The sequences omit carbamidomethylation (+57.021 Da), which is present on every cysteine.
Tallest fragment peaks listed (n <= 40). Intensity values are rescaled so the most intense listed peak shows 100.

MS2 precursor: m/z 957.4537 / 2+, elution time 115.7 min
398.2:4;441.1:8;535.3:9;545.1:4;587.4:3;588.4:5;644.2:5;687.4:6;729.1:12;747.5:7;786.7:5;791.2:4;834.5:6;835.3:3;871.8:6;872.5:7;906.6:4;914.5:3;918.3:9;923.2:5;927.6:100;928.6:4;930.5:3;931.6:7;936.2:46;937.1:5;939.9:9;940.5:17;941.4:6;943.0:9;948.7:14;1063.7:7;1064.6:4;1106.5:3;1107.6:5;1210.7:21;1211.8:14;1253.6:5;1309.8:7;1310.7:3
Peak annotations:
* 441.1 = b4-NH3
* 535.3 = y4
* 587.4 = b5-H2O
* 588.4 = b5-NH3
* 687.4 = b6-NH3
* 729.1 = y12(2+)
* 747.5 = y6
* 786.7 = y13(2+)
* 930.5 = y8-H2O
* 931.6 = y8-NH3
* 1063.7 = y9
* 1064.6 = y9 iso1
* 1210.7 = y10
* 1211.8 = y10 iso1
* 1309.8 = y11
* 1310.7 = y11 iso1
Best match: (+43.01)-QGNDFVFDNSPDFLKK
Confidence in the match: 75%

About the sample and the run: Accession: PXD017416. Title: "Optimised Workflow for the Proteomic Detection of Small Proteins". Species: Bacillus subtilis subsp. subtilis str. 168. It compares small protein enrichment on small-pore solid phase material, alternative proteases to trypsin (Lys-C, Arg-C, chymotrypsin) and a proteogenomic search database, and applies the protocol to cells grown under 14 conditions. Sample conditions: strain: 168 trp+; material: cells; extract: Lys-C digest; method: LTQ Orbitrap Elite, CID. Protein cleavage by trypsin. Spectra were acquired by CID fragmentation. Fragment masses are of low resolution, good to about 0.5 m/z.